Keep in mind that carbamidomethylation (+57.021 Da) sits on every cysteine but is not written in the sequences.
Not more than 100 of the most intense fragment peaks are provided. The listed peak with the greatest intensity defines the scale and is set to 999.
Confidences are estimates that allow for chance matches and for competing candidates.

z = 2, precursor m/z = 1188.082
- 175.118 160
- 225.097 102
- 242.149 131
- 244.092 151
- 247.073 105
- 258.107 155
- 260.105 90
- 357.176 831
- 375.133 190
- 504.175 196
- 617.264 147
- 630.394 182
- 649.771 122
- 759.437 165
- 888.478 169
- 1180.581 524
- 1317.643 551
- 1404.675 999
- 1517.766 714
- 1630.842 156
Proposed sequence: LQDMQEIISHYEEELTQLR
Confidence: 99%
Other contenders: none found
Mods: none; Formula: C102H163N27O36S; Monoisotopic mass: 2374.1475 Da
Peak labels:
- 1404.675: y11
- 357.176: b3
- 1517.766: y12
- 1317.643: y10
- 1180.581: y9
- 504.175: internal DMQE
- 375.133: internal QDM
- 630.394: y5
- 888.478: y7
- 759.437: y6
- 175.118: y1
- 1630.842: y13
- 258.107: internal QE
- 244.092: internal QD
- 242.149: b2
- 247.073: internal DM
- 225.097: internal SH
- 260.105: internal MQ

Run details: The sample under study is from Homo sapiens. The study examines how intrinsic aging and photoaging change the proteomic composition of the human dermal extracellular matrix. Skin from six donors in two groups (likely young and aged) was sampled at the hip, the inner arm (sun-protected) and the forearm (sun-exposed). Each sample was split into sequential cellular, soluble ECM and insoluble ECM fractions, which were analysed separately. Proteins were subjected to digestion with trypsin. Instrument of acquisition: LTQ Orbitrap Velos.